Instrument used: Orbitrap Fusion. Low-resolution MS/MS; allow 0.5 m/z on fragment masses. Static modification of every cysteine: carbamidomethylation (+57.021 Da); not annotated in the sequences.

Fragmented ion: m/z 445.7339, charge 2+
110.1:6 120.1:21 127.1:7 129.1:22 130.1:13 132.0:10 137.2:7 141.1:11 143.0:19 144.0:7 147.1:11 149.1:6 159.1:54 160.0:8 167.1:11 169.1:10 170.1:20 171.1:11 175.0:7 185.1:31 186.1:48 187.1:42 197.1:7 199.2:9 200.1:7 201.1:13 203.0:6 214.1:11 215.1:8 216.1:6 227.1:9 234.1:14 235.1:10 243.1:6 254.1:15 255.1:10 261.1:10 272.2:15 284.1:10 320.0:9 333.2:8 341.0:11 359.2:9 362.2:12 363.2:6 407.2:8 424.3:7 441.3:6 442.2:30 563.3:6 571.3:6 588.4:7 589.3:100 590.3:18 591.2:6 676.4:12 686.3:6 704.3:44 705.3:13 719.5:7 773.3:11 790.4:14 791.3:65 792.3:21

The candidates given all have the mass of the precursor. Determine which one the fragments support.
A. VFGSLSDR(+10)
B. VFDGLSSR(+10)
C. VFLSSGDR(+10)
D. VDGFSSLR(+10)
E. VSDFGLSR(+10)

Answer: E (VSDFGLSR(+10)). Ion types: b and y; matched: 3 for A, 5 for B, 3 for C, 5 for D and 7 for E.

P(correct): 99%
Peak labels: 589.3 is y5 | 791.3 is y7 | 159.1 is a2 | 704.3 is y6 | 185.1 is y1 | 442.2 is y4 | 120.1 is Imm-F | 792.3 is y7 isotope | 590.3 is y5 isotope | 254.1 is y2-H2O | 272.2 is y2 | 705.3 is y6 isotope | 167.1 is y1-H2O | 169.1 is b2-H2O | 284.1 is b3-H2O | 424.3 is y4-H2O | 571.3 is y5-H2O | 686.3 is y6-H2O